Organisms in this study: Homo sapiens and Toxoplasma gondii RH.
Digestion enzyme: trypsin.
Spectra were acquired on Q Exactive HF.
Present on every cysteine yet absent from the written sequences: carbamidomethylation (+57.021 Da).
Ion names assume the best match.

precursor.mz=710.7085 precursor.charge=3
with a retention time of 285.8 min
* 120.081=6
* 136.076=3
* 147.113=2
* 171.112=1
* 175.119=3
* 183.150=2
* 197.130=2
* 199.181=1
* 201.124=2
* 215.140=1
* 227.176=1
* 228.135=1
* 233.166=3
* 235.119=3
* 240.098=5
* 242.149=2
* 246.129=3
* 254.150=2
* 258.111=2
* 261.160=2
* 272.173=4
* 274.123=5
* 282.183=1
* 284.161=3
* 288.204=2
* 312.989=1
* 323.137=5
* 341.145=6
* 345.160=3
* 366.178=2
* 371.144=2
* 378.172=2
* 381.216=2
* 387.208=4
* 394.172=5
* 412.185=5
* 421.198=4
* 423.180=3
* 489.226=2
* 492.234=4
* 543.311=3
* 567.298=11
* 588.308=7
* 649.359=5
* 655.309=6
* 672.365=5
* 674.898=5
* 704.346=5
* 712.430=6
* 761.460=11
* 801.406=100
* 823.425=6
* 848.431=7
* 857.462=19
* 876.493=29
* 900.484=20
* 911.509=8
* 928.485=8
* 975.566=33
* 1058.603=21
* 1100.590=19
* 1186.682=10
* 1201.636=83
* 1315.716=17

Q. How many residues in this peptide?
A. Peptide length = 18 residues.

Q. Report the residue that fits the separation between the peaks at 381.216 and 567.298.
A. The residue matching the gap of 186.082 is tryptophan (W), residue mass 186.079.

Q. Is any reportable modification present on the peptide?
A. None to report.

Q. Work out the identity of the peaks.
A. imm(Y) 136.076; y1 147.113; VP internal 197.130; LI-28 internal 199.181; TV internal 201.124; IT internal 215.140; LI internal 227.176; PH internal 235.119; b2-18 240.098; LC-28 internal 246.129; b2 258.111; LC internal 274.123; b3-18 341.145; ALC internal 345.160; y3 381.216; LCL internal 387.208; b4-18 412.185; PHW internal 421.198; PHWA internal 492.234; y4 567.298; y11-17(2+) 649.359; y5 704.346; y6 801.406; y7 900.484; y16-17(2+) 928.485; y9 1100.590; y10 1201.636

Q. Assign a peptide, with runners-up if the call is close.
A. EQTALCLITTVVPHWAYK, very high

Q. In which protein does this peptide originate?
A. Cleft lip and palate associated transmembrane protein 1, putative (BN1205_044130, A0A0F7UUF0, Toxoplasma gondii), residues 277 to 294 (other genes whose proteins hold it: 1).

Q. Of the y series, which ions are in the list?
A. y1, y3, y4, y5, y6, y7, y9 and y10.

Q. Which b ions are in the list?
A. b2.

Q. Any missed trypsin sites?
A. The peptide contains none.